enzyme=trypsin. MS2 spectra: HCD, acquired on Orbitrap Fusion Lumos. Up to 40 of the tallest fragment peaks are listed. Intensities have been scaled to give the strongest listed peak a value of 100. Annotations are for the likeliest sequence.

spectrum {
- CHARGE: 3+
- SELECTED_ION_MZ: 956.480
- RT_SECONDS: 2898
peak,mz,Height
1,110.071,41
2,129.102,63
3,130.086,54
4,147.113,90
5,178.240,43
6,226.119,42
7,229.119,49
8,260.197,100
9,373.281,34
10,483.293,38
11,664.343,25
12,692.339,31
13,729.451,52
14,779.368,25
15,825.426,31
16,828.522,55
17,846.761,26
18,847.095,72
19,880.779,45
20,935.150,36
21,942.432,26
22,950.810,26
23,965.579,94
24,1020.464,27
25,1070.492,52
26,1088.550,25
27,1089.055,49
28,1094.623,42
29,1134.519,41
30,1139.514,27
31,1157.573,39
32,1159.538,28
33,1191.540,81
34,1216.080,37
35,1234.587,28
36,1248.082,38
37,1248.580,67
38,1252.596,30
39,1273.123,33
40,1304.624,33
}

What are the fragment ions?
147.113,y_1
260.197,y_2
373.281,y_3
729.451,y_6
828.522,y_7
965.579,y_8
483.293,y_8^2+
1094.623,y_9
1088.550,y_18^2+
846.761,y_21^3+
229.119,b_2
692.339,b_6
779.368,b_7
942.432,b_8
1070.492,b_9
1020.464,b_17^2+
1134.519,b_19^2+
1191.540,b_20^2+
1248.082,b_21^2+
1304.624,b_22^2+
129.102,y_1-H2O
130.086,y_1-NH3
1139.514,b_10-H2O
1252.596,b_11-H2O
664.343,a_6
935.150,prec-CH4SO^3+
950.810,prec-NH3^3+
226.119,int. PQ
110.071,imm. H
847.095,y_21^3+ isotope
1089.055,y_18^2+ isotope
1248.580,b_21^2+ isotope

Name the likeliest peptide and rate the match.
IDTPQHSYQSLNEM[+15.9949]LEHVENLLIK 99%